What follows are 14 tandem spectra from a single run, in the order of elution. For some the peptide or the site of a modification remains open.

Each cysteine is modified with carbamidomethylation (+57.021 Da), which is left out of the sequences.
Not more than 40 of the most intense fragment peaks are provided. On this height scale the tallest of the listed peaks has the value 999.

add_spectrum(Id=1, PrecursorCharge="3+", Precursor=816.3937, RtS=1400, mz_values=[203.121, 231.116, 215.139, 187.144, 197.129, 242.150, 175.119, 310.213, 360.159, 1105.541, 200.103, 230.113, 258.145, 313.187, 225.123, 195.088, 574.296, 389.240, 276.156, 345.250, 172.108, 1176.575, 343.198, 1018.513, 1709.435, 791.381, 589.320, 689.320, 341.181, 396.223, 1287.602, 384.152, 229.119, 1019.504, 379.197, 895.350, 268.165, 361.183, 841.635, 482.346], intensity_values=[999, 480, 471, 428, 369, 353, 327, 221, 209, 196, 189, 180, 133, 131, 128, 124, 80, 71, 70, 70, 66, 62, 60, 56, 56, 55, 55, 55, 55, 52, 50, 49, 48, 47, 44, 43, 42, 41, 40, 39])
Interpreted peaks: y1 at 175.119 | y3 at 361.183 | y5 at 574.296 | y6 at 689.320 | b2 at 231.116 | b3 at 360.159 | a2 at 203.121 | int SGL at 258.145
Best hit: MVEIGGIGHTSGLYTNQDVNADR
Conf.: 0.90
Probable co-eluting peptide: ITIQASGGLSDAEIEK (2+, m/z 816.43): b2 at 215.139 | y2 at 276.156 | y3 at 389.240 | y5 at 589.320 | y7 at 791.381 | y11 at 1105.541 | y12 at 1176.575

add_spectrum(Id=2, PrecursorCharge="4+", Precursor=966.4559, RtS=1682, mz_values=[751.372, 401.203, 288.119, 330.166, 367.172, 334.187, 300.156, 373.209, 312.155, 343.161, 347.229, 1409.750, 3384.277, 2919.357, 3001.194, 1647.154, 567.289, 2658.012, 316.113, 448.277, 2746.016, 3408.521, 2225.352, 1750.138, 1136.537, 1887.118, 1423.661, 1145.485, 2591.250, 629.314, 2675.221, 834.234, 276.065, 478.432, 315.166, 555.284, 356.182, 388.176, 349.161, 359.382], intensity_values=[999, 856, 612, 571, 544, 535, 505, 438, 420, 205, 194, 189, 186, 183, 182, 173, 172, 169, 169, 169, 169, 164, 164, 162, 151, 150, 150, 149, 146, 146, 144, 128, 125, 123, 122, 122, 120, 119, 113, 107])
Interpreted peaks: none
Best hit: no reliable match

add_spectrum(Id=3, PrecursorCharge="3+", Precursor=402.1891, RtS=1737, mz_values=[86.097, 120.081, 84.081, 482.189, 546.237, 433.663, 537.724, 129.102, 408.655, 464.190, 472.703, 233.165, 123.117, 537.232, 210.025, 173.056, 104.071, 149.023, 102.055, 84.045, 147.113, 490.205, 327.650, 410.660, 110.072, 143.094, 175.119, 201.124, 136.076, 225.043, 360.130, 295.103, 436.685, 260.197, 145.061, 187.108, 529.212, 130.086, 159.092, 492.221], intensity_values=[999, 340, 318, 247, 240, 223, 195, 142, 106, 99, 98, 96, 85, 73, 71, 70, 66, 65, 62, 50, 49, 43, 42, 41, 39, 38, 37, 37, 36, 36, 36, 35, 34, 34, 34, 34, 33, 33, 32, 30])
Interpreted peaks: none
Best hit: no confident match

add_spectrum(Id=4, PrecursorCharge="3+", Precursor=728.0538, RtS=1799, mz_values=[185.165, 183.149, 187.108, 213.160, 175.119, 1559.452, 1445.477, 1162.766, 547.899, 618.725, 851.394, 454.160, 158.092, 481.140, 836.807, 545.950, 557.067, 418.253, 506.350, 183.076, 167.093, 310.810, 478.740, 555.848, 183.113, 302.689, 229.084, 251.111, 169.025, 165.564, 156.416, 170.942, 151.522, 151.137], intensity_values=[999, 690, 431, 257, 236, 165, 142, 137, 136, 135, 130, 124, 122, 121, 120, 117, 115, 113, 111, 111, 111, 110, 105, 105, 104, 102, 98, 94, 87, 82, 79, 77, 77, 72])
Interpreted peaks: none
Best hit: unassigned

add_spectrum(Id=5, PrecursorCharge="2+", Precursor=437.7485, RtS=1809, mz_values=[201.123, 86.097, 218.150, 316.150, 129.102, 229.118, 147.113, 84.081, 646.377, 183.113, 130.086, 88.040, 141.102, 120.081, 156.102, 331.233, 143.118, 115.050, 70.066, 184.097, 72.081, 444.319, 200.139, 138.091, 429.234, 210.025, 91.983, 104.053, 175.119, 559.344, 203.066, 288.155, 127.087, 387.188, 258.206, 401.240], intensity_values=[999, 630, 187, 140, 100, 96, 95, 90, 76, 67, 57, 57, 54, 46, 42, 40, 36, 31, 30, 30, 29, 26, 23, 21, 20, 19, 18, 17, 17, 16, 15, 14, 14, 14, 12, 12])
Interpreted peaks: y1 at 147.113 | y2 at 218.150 | y3 at 331.233 | y4 at 444.319 | y5 at 559.344 | y6 at 646.377 | b2 at 229.118 | b3 at 316.150 | y1-H2O at 129.102 | y1-NH3 at 130.086 | y2-H2O at 200.139 | a1 at 88.040 | a2 at 201.123 | a3 at 288.155 | parent-NH3^2+ at 429.234 | int SD at 203.066 | immonium K-NH3 at 84.081 | immonium L/I at 86.097
Best hit: DLSDLIAK
Conf.: 0.90
From protein: Glycine dehydrogenase (decarboxylating) (gcvP, A0AAW4AYF6); Residues: 231-238

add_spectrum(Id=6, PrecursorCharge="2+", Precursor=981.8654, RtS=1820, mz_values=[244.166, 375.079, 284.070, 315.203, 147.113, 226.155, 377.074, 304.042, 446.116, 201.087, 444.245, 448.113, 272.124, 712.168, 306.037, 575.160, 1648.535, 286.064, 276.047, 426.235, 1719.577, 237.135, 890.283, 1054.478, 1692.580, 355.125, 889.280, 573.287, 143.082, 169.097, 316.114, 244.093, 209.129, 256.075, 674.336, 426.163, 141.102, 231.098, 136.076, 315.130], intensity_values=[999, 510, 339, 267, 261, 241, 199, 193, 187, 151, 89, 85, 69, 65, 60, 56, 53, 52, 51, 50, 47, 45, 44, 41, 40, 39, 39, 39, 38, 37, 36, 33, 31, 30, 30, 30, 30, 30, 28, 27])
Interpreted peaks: none
Best hit: no peptide assigned

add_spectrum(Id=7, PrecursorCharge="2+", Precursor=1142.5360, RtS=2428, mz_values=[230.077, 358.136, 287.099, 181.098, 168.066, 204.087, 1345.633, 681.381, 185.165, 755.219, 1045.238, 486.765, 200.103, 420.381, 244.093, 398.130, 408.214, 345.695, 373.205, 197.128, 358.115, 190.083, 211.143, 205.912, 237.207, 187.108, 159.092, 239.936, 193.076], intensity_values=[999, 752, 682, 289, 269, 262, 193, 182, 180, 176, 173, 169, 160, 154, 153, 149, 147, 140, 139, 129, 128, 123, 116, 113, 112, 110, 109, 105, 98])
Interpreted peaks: b2 at 230.077 | b3 at 287.099 | b4 at 358.136 | int DGA at 244.093
Best hit: NDGALGVITDFTDIM(+15.99)SYHGNK
Conf.: 0.60

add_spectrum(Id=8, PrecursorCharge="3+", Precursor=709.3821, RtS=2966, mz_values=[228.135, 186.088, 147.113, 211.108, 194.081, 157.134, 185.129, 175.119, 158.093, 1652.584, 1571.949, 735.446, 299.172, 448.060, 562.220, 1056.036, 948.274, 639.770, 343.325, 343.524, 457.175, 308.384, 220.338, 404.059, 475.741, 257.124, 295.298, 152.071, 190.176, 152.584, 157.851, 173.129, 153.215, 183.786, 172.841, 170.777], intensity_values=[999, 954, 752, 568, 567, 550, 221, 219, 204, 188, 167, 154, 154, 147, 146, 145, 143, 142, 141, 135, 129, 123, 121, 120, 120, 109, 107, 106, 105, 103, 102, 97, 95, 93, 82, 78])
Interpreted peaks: none
Best hit: no confident match

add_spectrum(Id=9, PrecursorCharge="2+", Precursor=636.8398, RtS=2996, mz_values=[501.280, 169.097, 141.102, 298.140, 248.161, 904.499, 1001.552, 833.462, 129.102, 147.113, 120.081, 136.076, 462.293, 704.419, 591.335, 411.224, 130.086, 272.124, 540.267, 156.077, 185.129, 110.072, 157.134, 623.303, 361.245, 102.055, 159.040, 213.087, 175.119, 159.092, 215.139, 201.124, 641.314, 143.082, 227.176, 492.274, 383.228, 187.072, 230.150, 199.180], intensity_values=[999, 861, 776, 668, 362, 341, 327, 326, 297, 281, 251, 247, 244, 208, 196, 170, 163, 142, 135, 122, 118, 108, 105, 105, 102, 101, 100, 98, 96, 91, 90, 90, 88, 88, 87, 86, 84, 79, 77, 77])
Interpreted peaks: none
Best hit: unassigned

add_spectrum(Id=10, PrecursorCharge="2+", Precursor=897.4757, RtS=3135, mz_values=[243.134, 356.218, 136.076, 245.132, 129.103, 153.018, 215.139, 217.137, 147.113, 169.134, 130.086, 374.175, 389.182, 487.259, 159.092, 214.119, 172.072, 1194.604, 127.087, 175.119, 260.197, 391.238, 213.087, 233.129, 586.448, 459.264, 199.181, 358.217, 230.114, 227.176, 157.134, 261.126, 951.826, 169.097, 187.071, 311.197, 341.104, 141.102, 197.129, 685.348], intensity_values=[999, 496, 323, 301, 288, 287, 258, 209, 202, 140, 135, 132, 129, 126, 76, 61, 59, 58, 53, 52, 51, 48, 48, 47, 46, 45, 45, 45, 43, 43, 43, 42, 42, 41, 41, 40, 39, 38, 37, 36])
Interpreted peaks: y1 at 147.113 | y2 at 260.197 | y3 at 391.238 | y10 at 1194.604 | b2 at 243.134 | b3 at 356.218 | b4 at 487.259 | y1-H2O at 129.103 | y1-NH3 at 130.086 | a2 at 215.139 | a4 at 459.264 | int VN at 214.119 | int LM-CO at 217.137 | int PY-CO at 233.129 | int LM at 245.132 | int PY at 261.126 | int LML at 358.217 | int ELM at 374.175 | int PYQ at 389.182 | immonium Y at 136.076
Best hit: IELMLPYQVNMAMLK
Conf.: 0.95

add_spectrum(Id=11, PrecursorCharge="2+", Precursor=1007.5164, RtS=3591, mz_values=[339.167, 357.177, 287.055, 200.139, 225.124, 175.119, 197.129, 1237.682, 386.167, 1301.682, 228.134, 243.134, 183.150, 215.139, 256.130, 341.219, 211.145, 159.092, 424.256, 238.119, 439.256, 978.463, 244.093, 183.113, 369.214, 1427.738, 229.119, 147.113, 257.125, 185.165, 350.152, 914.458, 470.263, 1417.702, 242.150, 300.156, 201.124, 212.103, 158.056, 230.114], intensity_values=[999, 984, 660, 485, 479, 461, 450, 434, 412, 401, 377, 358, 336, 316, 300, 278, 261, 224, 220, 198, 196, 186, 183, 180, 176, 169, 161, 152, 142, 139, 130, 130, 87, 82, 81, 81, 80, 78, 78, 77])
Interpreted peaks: y1 at 175.119 | y8 at 978.463 | y11 at 1301.682 | b2 at 243.134 | b3 at 357.177 | b4 at 470.263 | y8-CH4SO at 914.458 | y11-CH4SO at 1237.682 | b2-H2O at 225.124 | b3-H2O at 339.167 | a2 at 215.139 | int LNI at 341.219 | int DPLL at 439.256
Best hit: ELNIQDPLLDVAM(+15.99)ELER
Conf.: 0.90

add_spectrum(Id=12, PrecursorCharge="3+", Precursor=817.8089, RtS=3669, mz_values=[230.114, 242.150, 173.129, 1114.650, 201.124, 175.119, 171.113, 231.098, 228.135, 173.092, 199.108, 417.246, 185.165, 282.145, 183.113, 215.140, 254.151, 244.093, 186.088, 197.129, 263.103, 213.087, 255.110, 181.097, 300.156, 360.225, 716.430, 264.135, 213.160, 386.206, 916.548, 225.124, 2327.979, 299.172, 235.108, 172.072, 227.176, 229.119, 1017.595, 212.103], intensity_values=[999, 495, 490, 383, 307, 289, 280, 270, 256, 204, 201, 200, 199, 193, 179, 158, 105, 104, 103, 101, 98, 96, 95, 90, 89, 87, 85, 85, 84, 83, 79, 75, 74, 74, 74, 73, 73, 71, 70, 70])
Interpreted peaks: y3 at 360.225 | y4 at 417.246 | y7 at 716.430 | y9 at 916.548 | y10 at 1017.595 | y11 at 1114.650 | b2 at 242.150 | b3 at 299.172 | b2-NH3 at 225.124 | b3-NH3 at 282.145 | int PTT at 300.156 | int SLNA at 386.206
Best hit: LQGQWLLSLNALPTTVSVLGNVK
Conf.: 0.90
From protein: WbfC (wbfC, A0SQG1); Residues: 174-196

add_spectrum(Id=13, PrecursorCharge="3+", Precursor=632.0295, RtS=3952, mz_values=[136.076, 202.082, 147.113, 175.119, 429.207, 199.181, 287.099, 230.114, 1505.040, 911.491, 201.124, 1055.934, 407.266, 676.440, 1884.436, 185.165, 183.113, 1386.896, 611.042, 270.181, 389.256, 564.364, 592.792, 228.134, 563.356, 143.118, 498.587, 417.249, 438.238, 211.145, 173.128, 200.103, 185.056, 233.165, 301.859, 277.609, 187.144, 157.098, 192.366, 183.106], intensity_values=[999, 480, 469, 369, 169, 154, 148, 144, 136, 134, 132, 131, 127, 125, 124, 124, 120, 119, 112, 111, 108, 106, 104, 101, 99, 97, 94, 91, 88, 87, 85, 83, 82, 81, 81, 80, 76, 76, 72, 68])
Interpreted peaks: y1 at 147.113 | y3 at 407.266 | y5 at 563.356 | y6 at 676.440 | b2 at 202.082 | b4 at 429.207 | y3-H2O at 389.256 | b2-NH3 at 185.056 | int GV at 157.098 | int NL at 228.134 | int IGV at 270.181 | int IGVF at 417.249 | immonium Y at 136.076
Best hit: SNLNVVIYSDIIGVFIK
Conf.: 0.90

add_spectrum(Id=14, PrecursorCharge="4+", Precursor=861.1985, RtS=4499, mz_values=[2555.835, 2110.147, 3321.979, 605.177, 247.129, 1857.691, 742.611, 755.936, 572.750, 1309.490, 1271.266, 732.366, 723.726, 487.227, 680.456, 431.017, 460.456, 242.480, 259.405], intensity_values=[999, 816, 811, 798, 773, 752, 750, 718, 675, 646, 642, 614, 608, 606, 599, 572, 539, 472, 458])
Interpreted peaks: y12^2+ at 732.366
Best hit: NSLTVDVM(+15.99)PVWALLFLYAIMSIVTHYWDK
Conf.: 0.45

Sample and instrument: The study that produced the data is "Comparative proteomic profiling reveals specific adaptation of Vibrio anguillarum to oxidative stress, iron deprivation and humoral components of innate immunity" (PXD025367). The sample was prepared from Vibrio anguillarum. Cultures in LB with 2% salt (LBs20) at 25°C harvested at several OD600 values or grown in M9va with salmon serum; pellet and secretome separated, bead homogenization, TCA precipitation, trypsin digestion, nanoLC-MS/MS on Ultimate 3000 with Q Exactive. Peptides were generated by digestion with trypsin. The mass spectrometer used was Q Exactive, with HCD as the fragmentation method.